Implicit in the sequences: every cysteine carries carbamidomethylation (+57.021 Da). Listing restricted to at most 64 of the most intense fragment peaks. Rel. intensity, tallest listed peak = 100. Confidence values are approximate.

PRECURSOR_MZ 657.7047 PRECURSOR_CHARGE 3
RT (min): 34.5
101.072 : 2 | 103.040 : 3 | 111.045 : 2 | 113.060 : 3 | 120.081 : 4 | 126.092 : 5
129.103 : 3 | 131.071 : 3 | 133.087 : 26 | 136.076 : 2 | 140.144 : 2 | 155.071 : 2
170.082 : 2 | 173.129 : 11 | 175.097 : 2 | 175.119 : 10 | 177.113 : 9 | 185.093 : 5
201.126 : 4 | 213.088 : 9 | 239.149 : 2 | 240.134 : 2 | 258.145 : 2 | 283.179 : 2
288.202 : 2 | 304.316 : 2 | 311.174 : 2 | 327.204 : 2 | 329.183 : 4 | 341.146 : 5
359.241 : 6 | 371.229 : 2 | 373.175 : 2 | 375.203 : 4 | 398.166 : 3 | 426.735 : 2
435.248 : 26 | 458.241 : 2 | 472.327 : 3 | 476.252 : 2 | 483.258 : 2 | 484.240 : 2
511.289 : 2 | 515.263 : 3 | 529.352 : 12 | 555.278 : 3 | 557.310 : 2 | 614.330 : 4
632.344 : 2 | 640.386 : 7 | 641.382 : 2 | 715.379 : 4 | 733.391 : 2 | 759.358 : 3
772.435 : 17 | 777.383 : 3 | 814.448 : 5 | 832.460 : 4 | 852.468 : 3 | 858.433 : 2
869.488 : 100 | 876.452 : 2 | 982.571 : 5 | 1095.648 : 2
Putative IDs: {"SISK[Malonyl]AFGVLIPDQGIALR": "very strong, 99%"}
Mods: malonylation on K4
Calculated mass: 1970.0837 Da
Error: +4.4 ppm
Matched intensity: 68%
Bond coverage: 11 of 17
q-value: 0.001
Precursor neutral mass: 1970.092 Da
Stretches of unproven order: S1-I2, S3-G7, D12-Q13
Interpreted peaks: 869.488 y8; 435.248 y8++; 772.435 y7; 529.352 y5; 173.129 a2; 175.119 y1; 213.088 int. PD; 640.386 y6-NH3; 359.241 y3; 982.571 y9; 185.093 int. PD-CO; 341.146 int. PDQ; 120.081 imm. F; 201.126 b2; 375.203 int. AFGV; 852.468 y8-NH3; 555.278 b5-H2O; 777.383 b7; 472.327 y4; 398.166 int. PDQG; 876.452 b8; 288.202 y2; 858.433 b8-H2O; 101.072 imm. Q; 484.240 b4-H2O; 1095.648 y10; 426.735 y8-NH3++; 373.175 int. SK[Malonyl]A; 641.382 y6-NH3 13C

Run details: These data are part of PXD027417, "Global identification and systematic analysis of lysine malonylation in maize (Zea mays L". The sample comes from Zea mays. The sample: strain: Qingnong-11; material: young leaves; time: four-leaf stage; setting: greenhouse, 25 °C; extract: anti-malonyllysine antibody enrichment of tryptic peptides. Digest: trypsin. Fragment spectra were generated by HCD and measured on Q Exactive Plus.